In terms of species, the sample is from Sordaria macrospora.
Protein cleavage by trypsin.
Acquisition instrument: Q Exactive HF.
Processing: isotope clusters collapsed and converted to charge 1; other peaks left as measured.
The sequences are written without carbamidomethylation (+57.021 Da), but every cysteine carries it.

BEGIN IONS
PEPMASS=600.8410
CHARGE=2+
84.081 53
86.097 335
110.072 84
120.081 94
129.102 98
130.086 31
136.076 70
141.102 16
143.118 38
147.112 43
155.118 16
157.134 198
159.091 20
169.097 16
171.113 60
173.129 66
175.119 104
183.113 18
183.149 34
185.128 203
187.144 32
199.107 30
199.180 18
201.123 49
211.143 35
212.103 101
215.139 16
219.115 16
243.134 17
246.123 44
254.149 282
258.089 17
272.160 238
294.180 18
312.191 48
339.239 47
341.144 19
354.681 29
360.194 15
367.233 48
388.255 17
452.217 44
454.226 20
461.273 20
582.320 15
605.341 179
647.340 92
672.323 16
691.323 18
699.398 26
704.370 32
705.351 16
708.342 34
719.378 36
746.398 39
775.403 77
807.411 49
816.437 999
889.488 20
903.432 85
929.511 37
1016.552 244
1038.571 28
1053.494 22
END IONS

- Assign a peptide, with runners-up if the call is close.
  ALSLPNPYAVR 99%

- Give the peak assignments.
  m/z 86.097: L/I immonium
m/z 136.076: Y immonium
m/z 143.118: internal AV-28
m/z 157.134: a2
m/z 171.113: internal AV
m/z 173.129: internal LS-28
m/z 175.119: y1
m/z 183.113: internal LS-18
m/z 183.149: internal LP-28
m/z 185.128: b2
m/z 201.123: internal LS
m/z 211.143: internal LP
m/z 212.103: internal PN
m/z 254.149: b3-18
m/z 272.160: b3
m/z 360.194: y6^2
m/z 367.233: b4-18
m/z 605.341: y5
m/z 719.378: y6
m/z 816.437: y7
m/z 929.511: y8
m/z 1016.552: y9